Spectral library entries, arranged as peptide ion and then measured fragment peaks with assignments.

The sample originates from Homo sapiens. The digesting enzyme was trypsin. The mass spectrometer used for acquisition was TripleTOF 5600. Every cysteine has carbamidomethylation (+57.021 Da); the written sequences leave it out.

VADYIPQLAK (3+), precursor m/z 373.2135
[
84.083 (426)
86.097 (2002) [imm(L/I)]
115.088 (305)
129.104 (492)
130.087 (366) [y1-NH3]
136.076 (1139) [imm(Y)]
147.114 (586) [y1]
171.116 (644) [b2]
195.078 (278)
198.129 (278)
200.141 (399) [y2-H2O]
201.128 (302)
214.157 (303)
218.152 (2129) [y2]
226.120 (1813)
229.101 (3794)
242.156 (283)
245.159 (429)
251.092 (371)
251.108 (1075)
254.151 (276)
257.093 (429)
257.106 (305)
267.653 (1171)
270.160 (395) [y5-NH3++]
270.174 (302)
272.161 (404)
278.676 (1782) [y5++]
279.105 (486)
286.132 (2002)
286.146 (2773)
289.155 (302)
313.187 (355) [internal-QLA]
328.135 (607)
331.235 (2434) [y3]
339.205 (1361) [internal-IPQ]
350.137 (1136) [internal-ADY]
364.196 (313)
392.178 (302)
393.217 (300)
397.161 (399)
404.177 (302)
410.237 (743)
415.173 (426)
418.267 (2927)
421.210 (2927) [a4]
422.231 (302)
428.254 (456)
435.218 (926)
442.256 (311)
442.273 (737) [y4-NH3]
449.186 (432)
449.204 (1444) [b4]
449.220 (308)
459.302 (926)
463.218 (395) [internal-ADYI]
489.307 (4650)
521.309 (863)
533.285 (548)
534.297 (486) [a5]
556.347 (9999) [y5]
557.340 (649)
562.284 (513) [b5]
669.415 (280)
]
Confidence: almost certain, 99%